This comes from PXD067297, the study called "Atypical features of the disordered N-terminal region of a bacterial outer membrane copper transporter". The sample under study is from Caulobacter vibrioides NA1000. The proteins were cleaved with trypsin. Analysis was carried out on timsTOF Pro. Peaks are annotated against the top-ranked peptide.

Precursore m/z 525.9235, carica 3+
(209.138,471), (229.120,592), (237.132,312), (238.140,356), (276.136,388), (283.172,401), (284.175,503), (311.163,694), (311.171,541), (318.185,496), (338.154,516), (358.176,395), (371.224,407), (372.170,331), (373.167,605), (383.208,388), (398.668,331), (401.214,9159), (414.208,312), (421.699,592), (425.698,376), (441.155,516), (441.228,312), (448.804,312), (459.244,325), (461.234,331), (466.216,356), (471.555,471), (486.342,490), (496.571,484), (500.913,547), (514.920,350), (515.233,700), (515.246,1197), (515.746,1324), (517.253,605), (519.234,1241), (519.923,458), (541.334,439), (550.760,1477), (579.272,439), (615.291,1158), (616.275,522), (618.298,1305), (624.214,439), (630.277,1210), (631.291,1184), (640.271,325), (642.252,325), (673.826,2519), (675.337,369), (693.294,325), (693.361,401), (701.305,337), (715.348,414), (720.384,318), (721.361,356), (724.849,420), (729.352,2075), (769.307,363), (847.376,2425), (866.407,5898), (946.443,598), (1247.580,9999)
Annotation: 209.138 int. HV-CO; 237.132 int. HV; 311.171 b4-H2O; 383.208 y3-H2O; 401.214 y3; 515.246 y8 2+; 515.746 y8 2+ 13C; 519.234 int. FAYH; 519.923 prec-H2O 3+; 550.760 y9 2+; 579.272 b11-H2O 2+; 615.291 y10-H2O 2+; 630.277 y5; 673.826 y11 2+; 715.348 y12-H2O 2+; 729.352 y6; 866.407 y7; 1247.580 y10
Peptide matches: {"GATVFAYHVNDPER": "99%"}
Elemental formula: C70H102N20O22; Theoretical neutral mass: 1574.7478 Da; Cleavages seen: 8 of 13; Observed mass: 1574.749 Da; Stretches of unproven order: G1-T3, N10-D11, P12-R14